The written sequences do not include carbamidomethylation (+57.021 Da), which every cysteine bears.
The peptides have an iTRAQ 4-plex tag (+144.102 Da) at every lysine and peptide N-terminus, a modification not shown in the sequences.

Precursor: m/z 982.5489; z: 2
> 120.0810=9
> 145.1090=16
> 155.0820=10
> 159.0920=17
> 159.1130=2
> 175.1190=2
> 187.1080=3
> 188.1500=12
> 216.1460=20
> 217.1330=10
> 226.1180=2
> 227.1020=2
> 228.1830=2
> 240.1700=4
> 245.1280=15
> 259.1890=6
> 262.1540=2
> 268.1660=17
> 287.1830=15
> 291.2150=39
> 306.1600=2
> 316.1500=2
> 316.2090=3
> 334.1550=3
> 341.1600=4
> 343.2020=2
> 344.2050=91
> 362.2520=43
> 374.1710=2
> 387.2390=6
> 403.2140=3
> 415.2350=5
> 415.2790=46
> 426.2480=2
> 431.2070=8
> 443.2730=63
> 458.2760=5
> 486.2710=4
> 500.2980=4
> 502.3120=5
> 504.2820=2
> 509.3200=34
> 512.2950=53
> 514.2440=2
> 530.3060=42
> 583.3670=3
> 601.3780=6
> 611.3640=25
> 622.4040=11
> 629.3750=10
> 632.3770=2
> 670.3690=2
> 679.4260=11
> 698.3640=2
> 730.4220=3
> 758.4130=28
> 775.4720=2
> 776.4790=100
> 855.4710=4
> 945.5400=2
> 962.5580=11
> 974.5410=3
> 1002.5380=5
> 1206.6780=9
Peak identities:
291.2150: y1
362.2520: y2
509.3200: y3
622.4040: y4
679.4260: y5
776.4790: y6
962.5580: y7
1206.6780: y9
216.1460: b1
287.1830: b2
344.2050: b3
443.2730: b4
530.3060: b5
629.3750: b6
758.4130: b7
855.4710: b8
1002.5380: b9
945.5400: y7-NH3
512.2950: b5-H2O
611.3640: b6-H2O
188.1500: a1
259.1890: a2
316.2090: a3
415.2790: a4
502.3120: a5
601.3780: a6
730.4220: a7
974.5410: a9
155.0820: internal PG
159.1130: internal VS-CO
187.1080: internal VS
217.1330: internal PF-CO
227.1020: internal EP
245.1280: internal PF
268.1660: internal PGL
306.1600: internal FW-CO
316.1500: internal SVE
334.1550: internal FW
341.1600: internal WPG
374.1710: internal EPF
415.2350: internal PGLF
431.2070: internal PFW
486.2710: internal PGLFA
698.3640: internal PFWPGL
120.0810: immonium F
159.0920: immonium W
145.1090: whole tag
Call: AAGVSVEPFWPGLFAK
How sure: 99%
Mods: only the fixed ones; Calculated monoisotopic mass: 1963.0811 Da; Precursor mass error: +1.1 ppm; Backbone bonds with an ion: 15 of 15; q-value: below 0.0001; From protein: Large ribosomal subunit protein P1 (Rplp1, P47955); Position in protein: 34-49; Species: Mus musculus

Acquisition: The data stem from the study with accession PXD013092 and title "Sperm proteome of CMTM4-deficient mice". Organism: Mus musculus. Sample conditions: material: sperm; itraq mix: Cmtm4 knockout and wild type. The protease used was trypsin. Spectra were acquired on Q Exactive.